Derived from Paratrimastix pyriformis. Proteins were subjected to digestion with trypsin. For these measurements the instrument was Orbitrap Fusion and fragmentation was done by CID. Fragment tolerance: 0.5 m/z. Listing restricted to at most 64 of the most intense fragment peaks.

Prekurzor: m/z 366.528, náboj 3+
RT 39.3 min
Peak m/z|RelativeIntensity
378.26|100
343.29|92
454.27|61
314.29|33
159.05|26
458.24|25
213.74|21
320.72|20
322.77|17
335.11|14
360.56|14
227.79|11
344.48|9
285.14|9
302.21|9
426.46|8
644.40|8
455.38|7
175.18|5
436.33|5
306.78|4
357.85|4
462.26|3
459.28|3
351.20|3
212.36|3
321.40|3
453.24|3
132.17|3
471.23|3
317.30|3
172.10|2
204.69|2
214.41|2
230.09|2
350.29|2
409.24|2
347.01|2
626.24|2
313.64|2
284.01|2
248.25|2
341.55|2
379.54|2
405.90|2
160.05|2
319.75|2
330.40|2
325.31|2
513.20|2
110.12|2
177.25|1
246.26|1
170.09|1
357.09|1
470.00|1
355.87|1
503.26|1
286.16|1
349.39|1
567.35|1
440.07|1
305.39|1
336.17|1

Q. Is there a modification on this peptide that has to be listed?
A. Yes. Modification(s): a TMT 6/10/11-plex tag on the N-terminus.

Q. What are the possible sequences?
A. [+229.1629]-SHWDPAR (high, 99%)

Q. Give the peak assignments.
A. 159.05 = imm(W) | 175.18 = y1 | 227.79 = b2^2 | 317.30 = b1 | 320.72 = b3^2 | 322.77 = y5^2 | 343.29 = y3 | 360.56 = precursor-H2O^3 | 378.26 = b4^2 | 436.33 = b2-H2O | 453.24 = b6-H2O^2 | 454.27 = b2 | 455.38 = b2 M+1 | 458.24 = y4 | 459.28 = y4 M+1 | 462.26 = b6^2 | 644.40 = y5

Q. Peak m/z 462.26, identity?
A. The peak at m/z 462.26 is the ion b6^2, which here means the first 6 residues (SHWDPA), charge 2+.